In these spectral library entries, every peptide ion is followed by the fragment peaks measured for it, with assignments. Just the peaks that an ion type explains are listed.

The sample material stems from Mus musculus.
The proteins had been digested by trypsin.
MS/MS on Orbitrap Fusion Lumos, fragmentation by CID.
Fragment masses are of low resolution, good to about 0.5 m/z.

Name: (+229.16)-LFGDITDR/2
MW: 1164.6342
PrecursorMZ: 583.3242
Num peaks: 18
175.07 11 y1
315.31 6 a1
343.22 15 b1
487.28 6 y4-NH3
490.33 10 b2
504.22 95 y4
505.23 10 y4 isotope
547.18 15 b3
548.11 6 b3 isotope
574.46 39 parent-H2O^2+
662.38 100 b4
663.33 16 b4 isotope
676.35 8 y6
775.40 15 b5
823.37 20 y7
876.49 9 b6
991.49 54 b7
992.50 18 b7 isotope
Confidence: 99%

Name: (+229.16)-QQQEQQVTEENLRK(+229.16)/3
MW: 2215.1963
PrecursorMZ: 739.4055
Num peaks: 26
330.17 20 a1
358.10 46 b1
372.14 15 b4^2+
376.23 46 y1
380.28 14 y4^2+
444.79 59 y5^2+
486.24 42 b2
515.24 24 y2-NH3
609.34 22 y8^2+
614.33 28 b3
628.47 13 y3-NH3
715.37 20 a4
733.72 18 parent-H2O^3+
802.13 18 y11^2+
865.93 38 y12^2+
871.41 34 b5
872.43 14 b5 isotope
888.53 10 y5
921.28 76 b13^2+
930.09 100 y13^2+
999.43 15 b6
1081.52 10 b7-NH3
1118.64 13 y7
1199.60 17 b8
1328.70 25 b9 or y9-NH3
1457.71 11 b10
Confidence: 99%